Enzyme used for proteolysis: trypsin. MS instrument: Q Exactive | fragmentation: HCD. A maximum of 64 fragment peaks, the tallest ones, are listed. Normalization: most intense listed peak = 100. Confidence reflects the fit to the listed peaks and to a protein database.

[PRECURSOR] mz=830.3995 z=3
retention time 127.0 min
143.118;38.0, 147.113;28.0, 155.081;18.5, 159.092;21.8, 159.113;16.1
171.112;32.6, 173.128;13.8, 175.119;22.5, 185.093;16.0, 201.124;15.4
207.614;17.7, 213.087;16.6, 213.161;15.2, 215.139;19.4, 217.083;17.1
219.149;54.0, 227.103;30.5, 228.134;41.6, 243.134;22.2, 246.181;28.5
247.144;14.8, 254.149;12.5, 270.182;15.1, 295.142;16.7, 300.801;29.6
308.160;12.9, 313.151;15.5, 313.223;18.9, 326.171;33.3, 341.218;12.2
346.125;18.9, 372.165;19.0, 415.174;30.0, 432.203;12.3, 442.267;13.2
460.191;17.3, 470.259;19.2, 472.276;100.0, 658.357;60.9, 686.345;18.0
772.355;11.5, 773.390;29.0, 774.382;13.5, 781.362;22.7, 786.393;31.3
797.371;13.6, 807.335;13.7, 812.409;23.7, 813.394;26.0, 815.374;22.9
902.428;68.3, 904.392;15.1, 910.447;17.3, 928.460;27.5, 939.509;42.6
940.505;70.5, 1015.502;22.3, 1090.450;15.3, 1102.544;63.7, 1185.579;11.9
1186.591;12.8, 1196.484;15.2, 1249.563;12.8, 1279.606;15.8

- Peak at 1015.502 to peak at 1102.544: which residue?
  gap=87.042; residue=serine (S); residue mass=87.032

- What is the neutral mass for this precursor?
  2488.177 Da, which is the difference m/z − 1.00728 multiplied by 3.

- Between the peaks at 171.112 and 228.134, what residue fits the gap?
  The two peaks differ by 57.022; this matches glycine (G), residue mass 57.021.

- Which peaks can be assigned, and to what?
  a2 143.118; y1 147.113; imm W 159.092; b2 171.112; SI-28 internal 173.128; PS internal 185.093; SI internal 201.124; LE-28 internal 215.139; ES internal 217.083; PE internal 227.103; b3 228.134; LE internal 243.134; y2 246.181; PSQ-18 internal 295.142; PEV-18 internal 308.160; PSQ internal 313.151; a4 313.223; PEV internal 326.171; b4 341.218; ESE internal 346.125; a5 442.267; b5 470.259; y4 472.276; y5 658.357; b7 686.345; y13-18^2 772.355; y6 773.390; y13^2 781.362; b8-18 797.371; b8 815.374; y7 902.428; b9-18 910.447; b9 928.460; y8 1015.502; y9 1102.544; y10-64 1185.579; y10-64 isotope 1186.591; y10 1249.563

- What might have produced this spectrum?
  1. GLGLESEELPSQM[Oxidation]SIEDWPEVK (prob. 0.99)